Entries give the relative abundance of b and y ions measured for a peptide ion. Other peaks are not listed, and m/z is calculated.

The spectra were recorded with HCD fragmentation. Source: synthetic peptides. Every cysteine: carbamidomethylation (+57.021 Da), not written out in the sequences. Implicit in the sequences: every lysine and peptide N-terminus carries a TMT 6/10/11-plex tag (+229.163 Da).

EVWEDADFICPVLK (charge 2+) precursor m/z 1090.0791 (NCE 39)
359.213 100 b1
376.276 80 y1
458.281 71 b2
489.360 56 y2
588.428 4 y3
644.361 31 b3
685.481 81 y4
773.403 25 b4
845.512 40 y5
888.430 47 b5
958.596 8 y6
959.467 9 b6
1074.494 51 b7
1105.664 12 y7
1221.562 23 b8
1291.728 5 y9
1334.647 9 b9
1406.755 3 y10
1494.677 4 b10
1535.798 2 y11
1721.877 1 y12

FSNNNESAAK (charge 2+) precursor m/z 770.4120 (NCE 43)
376.276 100 y1
377.239 92 b1
447.313 70 y2
464.271 49 b2
518.350 35 y3
578.314 42 b3
605.382 68 y4
692.357 44 b4
734.425 24 y5
806.399 29 b5
848.468 13 y6
935.442 35 b6
962.510 9 y7
1022.474 30 b7
1093.511 23 b8
1163.585 14 y9
1164.548 12 b9

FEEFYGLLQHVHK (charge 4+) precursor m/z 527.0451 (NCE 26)
330.873 2 y6³⁺
368.568 3 y7³⁺
375.235 6 y4²⁺
376.276 3 y1
377.239 1 b1
387.575 7 y8³⁺
439.264 7 y5²⁺
441.929 14 y9³⁺
490.952 2 y10³⁺
495.806 27 y6²⁺
506.281 5 b2
513.335 9 y2
552.348 15 y7²⁺
580.859 100 y8²⁺
612.403 3 y3
635.324 37 b3
662.390 38 y9²⁺
735.925 4 y10²⁺
749.462 2 y4
782.392 51 b4
945.456 4 b5
1002.477 9 b6
1115.561 1 b7

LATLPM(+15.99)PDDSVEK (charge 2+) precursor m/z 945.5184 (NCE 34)
343.254 36 b1
376.276 28 y1
414.291 36 b2
505.318 18 y2
509.766 3 y7²⁺
515.339 80 b3
604.387 6 y3
628.423 100 b4
631.810 6 y9²⁺
688.352 1 y10²⁺
691.419 40 y4
725.476 4 b5
806.446 19 y5
872.511 6 b6
921.473 2 y6
1018.525 28 y7
1084.591 2 b8
1199.618 41 b9
1262.614 21 y9
1286.650 1 b10
1375.698 2 y10
1476.745 1 y11
1547.782 1 y12

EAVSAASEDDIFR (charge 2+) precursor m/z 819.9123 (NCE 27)
175.119 43 y1
322.187 9 y2
359.213 54 b1
430.250 49 b2
435.271 100 y3
529.318 57 b3
550.298 75 y4
616.350 24 b4
665.325 22 y5
687.387 22 b5
758.425 27 b6
794.368 7 y6
845.457 9 b7
881.400 13 y7
952.437 15 y8
974.499 11 b8
1023.474 8 y9
1089.526 32 b9
1110.506 29 y10
1204.553 45 b10
1280.612 22 y12
1317.637 12 b11

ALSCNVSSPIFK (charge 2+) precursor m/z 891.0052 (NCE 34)
301.207 85 b1
376.276 85 y1
414.291 70 b2
501.323 36 b3
523.344 77 y2
636.428 5 y3
661.354 20 b4
733.481 100 y4
775.397 50 b5
820.513 37 y5
874.465 56 b6
907.545 58 y6
961.497 32 b7
1006.613 14 y7
1048.529 36 b8
1120.656 12 y8
1258.666 13 b10
1280.687 9 y9
1367.719 15 y10
1405.735 7 b11
1480.803 8 y11

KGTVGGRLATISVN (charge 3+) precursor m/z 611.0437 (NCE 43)
133.061 100 y1
232.129 15 y2
294.218 9 b1²⁺
322.728 7 b2²⁺
373.252 19 b3²⁺
422.786 15 b4²⁺
451.297 11 b5²⁺
479.808 16 b6²⁺
557.858 16 b7²⁺
587.428 9 b1
614.401 6 b8²⁺
644.450 2 b2
649.919 6 b9²⁺
700.443 33 b10²⁺
745.497 2 b3
756.985 16 b11²⁺
800.501 15 b12²⁺
844.566 3 b4
873.515 2 y8
901.587 2 b5
987.558 2 y10
1086.627 3 y11
1244.696 5 y13
1399.879 2 b10

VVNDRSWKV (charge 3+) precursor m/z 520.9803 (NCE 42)
118.086 36 y1
329.239 97 b1
407.243 33 b5²⁺
428.307 45 b2
450.759 9 b6²⁺
452.782 88 y5²⁺
475.344 100 y2
510.295 9 y6²⁺
542.350 45 b3
567.317 21 y7²⁺
616.851 36 y8²⁺
657.377 79 b4
661.423 45 y3
748.456 67 y4
1086.589 6 b7

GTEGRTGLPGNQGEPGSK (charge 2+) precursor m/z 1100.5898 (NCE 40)
287.192 4 b1
376.276 22 y1
388.239 5 b2
463.308 8 y2
517.282 12 b3
520.329 7 y3
574.303 3 b4
617.382 100 y4
685.367 6 y12²⁺
727.881 5 b13²⁺
730.405 8 b5
746.425 6 y5
792.402 8 b14²⁺
803.446 15 y6
842.452 5 y15²⁺
888.474 5 b7
931.505 6 y7
1001.558 9 b8
1199.622 18 y10
1269.675 5 b11
1369.727 7 y12
1454.755 5 b13
1583.797 12 b14

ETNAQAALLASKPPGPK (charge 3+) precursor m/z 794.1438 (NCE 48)
237.168 10 y2²⁺
265.679 1 y3²⁺
314.205 10 y4²⁺
359.213 65 b1
362.731 9 y5²⁺
376.276 40 y1
460.260 32 b2
473.328 80 y2
530.350 80 y3
541.360 2 y6²⁺
574.303 75 b3
584.876 1 y7²⁺
627.403 100 y4
645.341 46 b4
724.456 60 y5
773.399 54 b5
844.436 43 b6
915.473 46 b7
1028.557 17 b8
1141.641 7 b9
1212.679 4 b10
1299.711 1 b11

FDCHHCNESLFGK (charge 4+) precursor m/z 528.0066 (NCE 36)
217.152 1 y2²⁺
290.686 8 y3²⁺
376.276 18 y1
395.181 1 b4²⁺
400.834 5 b7³⁺
433.297 100 y2
443.848 4 b8³⁺
463.711 13 b5²⁺
472.859 3 b9³⁺
492.266 16 b2
543.726 14 b6²⁺
580.366 50 y3
600.747 20 b7²⁺
652.296 7 b3
665.269 24 b8²⁺
693.450 4 y4
708.785 20 b9²⁺
765.327 2 b10²⁺
789.355 23 b4
926.414 8 b5

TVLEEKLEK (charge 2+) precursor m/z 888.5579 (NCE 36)
331.218 68 b1
376.276 100 y1
430.286 68 b2
488.334 28 y4²⁺
505.318 42 y2
543.370 44 b3
552.855 27 y5²⁺
579.860 13 b6²⁺
617.376 14 y6²⁺
618.402 47 y3
636.402 14 b7²⁺
672.413 50 b4
673.918 19 y7²⁺
700.924 36 b8²⁺
723.453 27 y8²⁺
801.456 38 b5
975.660 43 y4
1104.703 42 y5
1158.714 40 b6
1233.745 52 y6
1271.797 28 b7
1346.830 54 y7
1400.840 40 b8
1445.898 28 y8

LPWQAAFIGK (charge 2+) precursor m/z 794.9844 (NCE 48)
343.254 100 b1
376.276 32 y1
433.297 92 y2
440.307 13 b2
546.381 38 y3
626.386 11 b3
693.450 28 y4
754.445 14 b4
764.487 16 y5
825.482 12 b5
835.524 14 y6
896.519 7 b6
963.582 4 y7
1043.588 2 b7
1246.715 3 y9

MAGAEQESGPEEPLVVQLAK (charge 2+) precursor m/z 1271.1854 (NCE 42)
361.211 100 b1
376.276 87 y1
432.248 60 b2
447.313 62 y2
489.269 71 b3
560.306 60 b4
560.397 33 y3
688.456 25 y4
689.349 62 b5
787.524 20 y5
817.408 36 b6
886.592 6 y6
946.450 31 b7
999.676 1 y7
1033.482 16 b8
1090.504 16 b9
1096.729 7 y8
1187.556 1 b10
1316.599 6 b11
1445.642 5 b12